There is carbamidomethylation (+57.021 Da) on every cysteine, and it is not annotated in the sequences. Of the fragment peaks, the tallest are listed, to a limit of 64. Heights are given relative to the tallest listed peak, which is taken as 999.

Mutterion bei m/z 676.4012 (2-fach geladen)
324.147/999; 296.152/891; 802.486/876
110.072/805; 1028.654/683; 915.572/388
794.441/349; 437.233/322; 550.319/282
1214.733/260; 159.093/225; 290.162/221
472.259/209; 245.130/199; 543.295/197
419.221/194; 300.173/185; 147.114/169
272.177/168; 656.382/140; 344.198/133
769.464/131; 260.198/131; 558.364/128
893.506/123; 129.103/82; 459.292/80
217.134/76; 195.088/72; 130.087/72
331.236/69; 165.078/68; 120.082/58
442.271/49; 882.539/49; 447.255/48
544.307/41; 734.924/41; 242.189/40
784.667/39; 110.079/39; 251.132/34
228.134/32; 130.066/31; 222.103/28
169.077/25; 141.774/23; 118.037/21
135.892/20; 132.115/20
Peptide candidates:
#1 HWILPFVQALK, probability 99%
Formula: C68H102N16O13
Monoisotopic mass: 1350.7812 Da
Intensity explained: 91%
Protein match: U6 snRNA phosphodiesterase 1 (USB1, Q9BQ65)
Taxon: Homo sapiens
Matched peaks: {"110.07": "imm. H", "120.08": "imm. F", "129.10": "y1-H2O", "130.09": "y1-NH3", "147.11": "y1", "159.09": "imm. W", "217.13": "PF-CO internal", "228.13": "VQ internal", "242.19": "y2-H2O", "245.13": "PF internal", "260.20": "y2", "272.18": "WI-CO internal", "296.15": "a2", "300.17": "WI internal", "324.15": "b2", "331.24": "y3", "344.20": "PFV internal", "419.22": "b3-H2O", "437.23": "b3", "442.27": "y4-NH3", "447.26": "b7 2+", "459.29": "y4", "472.26": "PFVQ internal", "543.30": "PFVQA internal", "550.32": "b4", "558.36": "y5", "656.38": "PFVQAL internal", "794.44": "b6", "802.49": "y7", "893.51": "b7", "915.57": "y8", "1028.65": "y9", "1214.73": "y10"}

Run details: Biological source: Homo sapiens. Fragmentation: HCD.